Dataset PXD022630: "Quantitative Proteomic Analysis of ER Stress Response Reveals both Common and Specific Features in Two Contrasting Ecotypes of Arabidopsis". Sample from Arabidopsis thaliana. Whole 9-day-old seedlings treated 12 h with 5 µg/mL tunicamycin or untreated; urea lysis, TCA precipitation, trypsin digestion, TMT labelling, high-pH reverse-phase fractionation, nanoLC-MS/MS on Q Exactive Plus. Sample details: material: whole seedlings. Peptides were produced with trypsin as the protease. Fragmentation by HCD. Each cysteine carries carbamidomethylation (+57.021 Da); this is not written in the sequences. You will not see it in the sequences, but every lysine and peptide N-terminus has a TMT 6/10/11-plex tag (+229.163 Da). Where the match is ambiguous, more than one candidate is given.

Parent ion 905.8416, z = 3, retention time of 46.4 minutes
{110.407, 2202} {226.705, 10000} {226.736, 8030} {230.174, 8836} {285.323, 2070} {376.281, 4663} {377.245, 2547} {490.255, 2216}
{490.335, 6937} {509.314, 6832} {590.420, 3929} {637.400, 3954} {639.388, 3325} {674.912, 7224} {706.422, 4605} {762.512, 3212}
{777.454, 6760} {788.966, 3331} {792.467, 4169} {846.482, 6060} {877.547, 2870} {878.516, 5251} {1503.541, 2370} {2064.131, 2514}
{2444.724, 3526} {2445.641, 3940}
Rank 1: SDLKDFLAIDDFDTATIK, 0.90
Chemical formula: C115[13C]12H202N23[15N]3O38 | Calculated mass: 2714.4987 Da | Error: +1.6 ppm | Intensity explained: 41% | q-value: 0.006 | Order not shown by the fragments: S1-D5, F6-L7, I9-D10, T14-A15, T16-I17
Assignments: intact tag 230.17, y1 376.28, b5^2+ 509.31, y3 590.42, b7^2+ 639.39, b8^2+ 674.91, y5 762.51, b10^2+ 788.97, b11^2+ 846.48, y6 877.55